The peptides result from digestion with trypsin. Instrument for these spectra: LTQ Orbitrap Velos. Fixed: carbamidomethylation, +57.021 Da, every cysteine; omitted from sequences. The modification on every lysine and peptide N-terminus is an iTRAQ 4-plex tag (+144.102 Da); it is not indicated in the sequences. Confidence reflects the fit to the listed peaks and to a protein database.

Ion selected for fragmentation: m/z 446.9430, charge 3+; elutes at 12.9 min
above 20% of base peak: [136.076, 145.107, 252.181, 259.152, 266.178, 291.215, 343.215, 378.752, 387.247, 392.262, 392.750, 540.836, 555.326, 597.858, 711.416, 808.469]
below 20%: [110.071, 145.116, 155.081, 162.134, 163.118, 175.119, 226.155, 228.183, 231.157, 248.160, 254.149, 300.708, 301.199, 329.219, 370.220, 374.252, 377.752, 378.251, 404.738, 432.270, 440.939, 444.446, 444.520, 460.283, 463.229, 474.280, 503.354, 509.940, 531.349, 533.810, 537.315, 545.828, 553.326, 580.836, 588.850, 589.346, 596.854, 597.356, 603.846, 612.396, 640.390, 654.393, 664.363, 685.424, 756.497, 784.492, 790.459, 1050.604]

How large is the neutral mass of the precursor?
Taking the proton mass 1.00728 off the m/z and then multiplying by 3 gives 1337.807 Da.

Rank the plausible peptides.
NKPGVYTK, almost certain, 99%

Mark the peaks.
{"136.076": "imm(Y)", "155.081": "internal PG", "231.157": "a1", "254.149": "internal PGV", "259.152": "b1", "266.178": "b2^2", "291.215": "y1", "343.215": "b4^2", "374.252": "y2-18", "392.262": "y2", "392.750": "b5^2", "404.738": "y6^2", "440.939": "p-18^3", "474.280": "b6^2", "503.354": "a2", "531.349": "b2", "537.315": "y3-18", "540.836": "y7^2", "555.326": "y3", "654.393": "y4", "685.424": "b4", "711.416": "y5", "756.497": "a5", "784.492": "b5", "790.459": "y6-18", "808.469": "y6"}

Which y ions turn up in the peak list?
y1, y2, y3, y4, y5, y6 and y7.

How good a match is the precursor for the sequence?
+2.9 ppm, based on a calculated m/z of 446.9417.

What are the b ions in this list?
b1, b2, b4, b5 and b6.

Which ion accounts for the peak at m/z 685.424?
m/z 685.424 is labelled b4, which refers to the first 4 residues (NKPG), charge 1+.